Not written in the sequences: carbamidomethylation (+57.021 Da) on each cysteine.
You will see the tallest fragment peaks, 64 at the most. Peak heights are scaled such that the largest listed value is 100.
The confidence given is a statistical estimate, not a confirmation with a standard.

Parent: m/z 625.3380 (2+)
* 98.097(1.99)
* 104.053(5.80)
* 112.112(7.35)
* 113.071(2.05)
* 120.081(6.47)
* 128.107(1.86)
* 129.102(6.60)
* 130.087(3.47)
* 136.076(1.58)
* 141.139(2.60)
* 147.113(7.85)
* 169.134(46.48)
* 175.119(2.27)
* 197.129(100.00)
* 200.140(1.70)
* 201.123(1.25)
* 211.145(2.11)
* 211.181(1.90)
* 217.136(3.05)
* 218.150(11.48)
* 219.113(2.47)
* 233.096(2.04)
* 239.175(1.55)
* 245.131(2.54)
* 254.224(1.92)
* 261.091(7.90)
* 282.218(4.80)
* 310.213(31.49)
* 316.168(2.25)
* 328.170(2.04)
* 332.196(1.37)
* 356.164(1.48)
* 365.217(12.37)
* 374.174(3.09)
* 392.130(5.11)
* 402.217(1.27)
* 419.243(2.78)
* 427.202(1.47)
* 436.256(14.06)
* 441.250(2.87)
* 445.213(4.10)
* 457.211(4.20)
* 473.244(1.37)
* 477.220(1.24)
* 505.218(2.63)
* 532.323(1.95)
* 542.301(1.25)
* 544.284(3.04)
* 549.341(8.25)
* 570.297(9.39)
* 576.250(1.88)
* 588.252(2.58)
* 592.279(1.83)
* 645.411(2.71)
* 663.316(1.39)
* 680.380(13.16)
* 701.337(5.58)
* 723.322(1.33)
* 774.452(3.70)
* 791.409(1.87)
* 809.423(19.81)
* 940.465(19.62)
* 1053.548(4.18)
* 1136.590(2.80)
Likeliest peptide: ILTKMAEMQGK (confidence 0.90)
Modifications: none | Molecular formula: C53H96N14O16S2 | Error: +3.5 ppm | Share of listed intensity explained: 14% | Observed mass: 1248.661 Da | Order not fixed by the main ion series: L2-M5, E7-M8, Q9-G10
Assigned peaks:
* 98.097(1.99) [unassigned]
* 104.053(5.80) [M immonium]
* 112.112(7.35) [unassigned]
* 113.071(2.05) [unassigned]
* 120.081(6.47) [unassigned]
* 128.107(1.86) [unassigned]
* 129.102(6.60) [y1-H2O]
* 130.087(3.47) [y1-NH3]
* 136.076(1.58) [unassigned]
* 141.139(2.60) [unassigned]
* 147.113(7.85) [y1]
* 169.134(46.48) [unassigned]
* 175.119(2.27) [unassigned]
* 197.129(100.00) [unassigned]
* 200.140(1.70) [unassigned]
* 201.123(1.25) [unassigned]
* 211.145(2.11) [unassigned]
* 211.181(1.90) [unassigned]
* 217.136(3.05) [unassigned]
* 218.150(11.48) [unassigned]
* 219.113(2.47) [unassigned]
* 233.096(2.04) [unassigned]
* 239.175(1.55) [unassigned]
* 245.131(2.54) [unassigned]
* 254.224(1.92) [unassigned]
* 261.091(7.90) [unassigned]
* 282.218(4.80) [unassigned]
* 310.213(31.49) [b3-H2O]
* 316.168(2.25) [unassigned]
* 328.170(2.04) [unassigned]
* 332.196(1.37) [y3]
* 356.164(1.48) [unassigned]
* 365.217(12.37) [unassigned]
* 374.174(3.09) [unassigned]
* 392.130(5.11) [unassigned]
* 402.217(1.27) [unassigned]
* 419.243(2.78) [unassigned]
* 427.202(1.47) [unassigned]
* 436.256(14.06) [unassigned]
* 441.250(2.87) [unassigned]
* 445.213(4.10) [unassigned]
* 457.211(4.20) [unassigned]
* 473.244(1.37) [unassigned]
* 477.220(1.24) [unassigned]
* 505.218(2.63) [unassigned]
* 532.323(1.95) [unassigned]
* 542.301(1.25) [unassigned]
* 544.284(3.04) [unassigned]
* 549.341(8.25) [unassigned]
* 570.297(9.39) [unassigned]
* 576.250(1.88) [unassigned]
* 588.252(2.58) [unassigned]
* 592.279(1.83) [y5]
* 645.411(2.71) [unassigned]
* 663.316(1.39) [y6]
* 680.380(13.16) [unassigned]
* 701.337(5.58) [unassigned]
* 723.322(1.33) [unassigned]
* 774.452(3.70) [unassigned]
* 791.409(1.87) [unassigned]
* 809.423(19.81) [unassigned]
* 940.465(19.62) [unassigned]
* 1053.548(4.18) [unassigned]
* 1136.590(2.80) [y10]

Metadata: The sample was obtained from Mus musculus. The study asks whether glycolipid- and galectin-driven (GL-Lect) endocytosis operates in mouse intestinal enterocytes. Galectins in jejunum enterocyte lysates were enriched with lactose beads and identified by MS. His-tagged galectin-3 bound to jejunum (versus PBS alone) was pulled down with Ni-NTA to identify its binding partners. Conditions of this sample: strain: C57BL/6; material: jejunum enterocytes. The proteins had been digested by trypsin. Fragmentation method: HCD.